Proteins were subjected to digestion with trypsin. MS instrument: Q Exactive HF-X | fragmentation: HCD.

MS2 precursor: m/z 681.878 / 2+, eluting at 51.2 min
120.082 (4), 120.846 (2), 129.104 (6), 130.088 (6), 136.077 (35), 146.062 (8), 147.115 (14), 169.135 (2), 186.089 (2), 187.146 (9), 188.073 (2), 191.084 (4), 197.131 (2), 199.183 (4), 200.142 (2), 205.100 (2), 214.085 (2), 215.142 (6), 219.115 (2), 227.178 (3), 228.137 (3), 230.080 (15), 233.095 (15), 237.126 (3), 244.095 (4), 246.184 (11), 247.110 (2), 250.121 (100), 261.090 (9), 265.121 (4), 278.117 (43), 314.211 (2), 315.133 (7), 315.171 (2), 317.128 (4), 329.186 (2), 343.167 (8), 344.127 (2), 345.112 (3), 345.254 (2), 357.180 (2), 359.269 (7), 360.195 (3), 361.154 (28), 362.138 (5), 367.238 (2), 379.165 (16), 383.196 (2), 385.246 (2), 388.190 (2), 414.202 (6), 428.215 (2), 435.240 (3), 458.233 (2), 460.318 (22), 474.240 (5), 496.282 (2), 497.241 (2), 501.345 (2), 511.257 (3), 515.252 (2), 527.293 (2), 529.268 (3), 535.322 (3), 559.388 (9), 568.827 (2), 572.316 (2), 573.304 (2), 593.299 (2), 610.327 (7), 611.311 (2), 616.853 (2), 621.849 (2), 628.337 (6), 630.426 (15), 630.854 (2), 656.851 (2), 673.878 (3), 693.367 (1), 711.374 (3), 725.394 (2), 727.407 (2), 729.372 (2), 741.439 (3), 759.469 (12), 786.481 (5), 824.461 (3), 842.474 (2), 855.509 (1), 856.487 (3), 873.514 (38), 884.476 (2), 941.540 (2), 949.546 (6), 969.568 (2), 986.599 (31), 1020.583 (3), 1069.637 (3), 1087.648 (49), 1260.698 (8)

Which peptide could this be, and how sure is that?
DNLAYGIDGVVVK
Probability: 0.99

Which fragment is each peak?
129.104: y1-H2O+, 130.088: y1-NH3+, 136.077: imm(Y), 147.115: y1+, 230.080: b2+, 246.184: y2+, 315.171: a3+, 343.167: b3+, 345.254: y3+, 414.202: b4+, 501.345: y5+, 729.372: b7-H2O+, 786.481: y8+, 949.546: y9+, 1020.583: y10+